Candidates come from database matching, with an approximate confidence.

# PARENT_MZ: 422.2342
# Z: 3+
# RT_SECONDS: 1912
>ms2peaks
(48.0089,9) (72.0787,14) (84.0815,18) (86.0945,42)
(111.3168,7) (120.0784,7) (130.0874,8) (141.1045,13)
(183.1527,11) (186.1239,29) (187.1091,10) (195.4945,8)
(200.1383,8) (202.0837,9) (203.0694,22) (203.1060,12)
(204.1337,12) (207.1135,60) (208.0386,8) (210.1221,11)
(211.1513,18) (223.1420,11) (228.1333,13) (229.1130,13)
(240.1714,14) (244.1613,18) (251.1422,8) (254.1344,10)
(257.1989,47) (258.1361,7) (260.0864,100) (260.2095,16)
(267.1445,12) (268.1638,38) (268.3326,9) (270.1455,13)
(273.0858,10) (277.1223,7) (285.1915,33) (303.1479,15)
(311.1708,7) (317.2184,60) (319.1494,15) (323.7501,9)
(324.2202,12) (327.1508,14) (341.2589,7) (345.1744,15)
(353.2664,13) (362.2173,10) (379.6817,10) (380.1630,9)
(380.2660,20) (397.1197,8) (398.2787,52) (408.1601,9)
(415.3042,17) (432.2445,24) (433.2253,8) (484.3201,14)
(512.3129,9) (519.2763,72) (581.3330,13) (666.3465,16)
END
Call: (cam)-KVLNSFSDGLK [low] / K(cam)VLNSFSDGLK [very low]
The fragments leave the site open.
Neutral mass: 1263.681 Da
Fragment matches (first sequence):
y3: 317.2184
y4: 432.2445
y5: 519.2763
y6: 666.3465
b1: 186.1239
b2: 285.1915
b3: 398.2787
b4: 512.3129
y1-NH3: 130.0874
b2-NH3: 268.1638
b3-H2O: 380.2660
b5-H2O: 581.3330
a2: 257.1989
a4: 484.3201
int. LN-CO: 200.1383
int. NS: 202.0837
int. LN: 228.1333
int. SDG: 260.0864
Imm-V: 72.0787
Imm-K-NH3: 84.0815
Imm-L/I: 86.0945
Imm-F: 120.0784

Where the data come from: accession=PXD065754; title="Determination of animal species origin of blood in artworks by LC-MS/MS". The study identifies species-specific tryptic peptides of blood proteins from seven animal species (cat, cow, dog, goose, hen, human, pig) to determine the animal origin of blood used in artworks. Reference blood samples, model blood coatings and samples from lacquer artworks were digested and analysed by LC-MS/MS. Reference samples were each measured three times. Experimental condition: extract: tryptic peptide digest. Proteins were cut into peptides with trypsin. The measurements were made on timsTOF HT.